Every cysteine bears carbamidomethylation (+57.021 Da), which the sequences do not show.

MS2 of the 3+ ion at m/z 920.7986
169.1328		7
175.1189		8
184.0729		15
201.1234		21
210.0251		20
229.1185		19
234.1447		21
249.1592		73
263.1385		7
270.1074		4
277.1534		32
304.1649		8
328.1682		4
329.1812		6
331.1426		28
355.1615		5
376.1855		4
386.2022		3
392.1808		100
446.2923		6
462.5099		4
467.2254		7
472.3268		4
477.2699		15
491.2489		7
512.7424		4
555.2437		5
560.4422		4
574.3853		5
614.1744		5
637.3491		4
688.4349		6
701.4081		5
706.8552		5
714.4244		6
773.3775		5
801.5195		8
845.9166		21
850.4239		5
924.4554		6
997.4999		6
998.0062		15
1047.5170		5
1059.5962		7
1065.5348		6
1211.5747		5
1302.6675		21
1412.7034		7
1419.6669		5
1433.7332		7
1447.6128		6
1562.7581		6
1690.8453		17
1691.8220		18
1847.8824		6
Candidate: YLDIYVFGVGAEMNEEEINKLVSK
Reliability: almost certain, 99%
Not ruled out: none
Intensity explained: 62%
Protein match: C3/C5 convertase (LOC106569366, A0ABM3CUK0)
Protein positions: 408-431
Residues the ladder does not order: Y1-L2, I4-V6, F7-V9, G10-A11, N14-E15, L21-V22, S23-K24
Ions assigned: [(392.1808, "b3"), (249.1592, "a2"), (277.1534, "b2"), (234.1447, "y2"), (201.1234, "int LD-28"), (1302.6675, "y11"), (845.9166, "y15^2"), (229.1185, "int LD"), (1690.8453, "y15"), (304.1649, "int VFG"), (801.5195, "y7"), (1059.5962, "y9"), (1433.7332, "y12"), (491.2489, "int DIYV"), (263.1385, "int YV"), (467.2254, "int YVFG"), (688.4349, "y6"), (1562.7581, "y13"), (997.4999, "y18^2"), (446.2923, "y4"), (773.3775, "y13-17^2"), (574.3853, "y5")]

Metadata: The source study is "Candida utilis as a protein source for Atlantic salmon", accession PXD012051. The sample derives from Salmo salar. Sample details: material: blood plasma. Digestion: trypsin. Run on Q Exactive.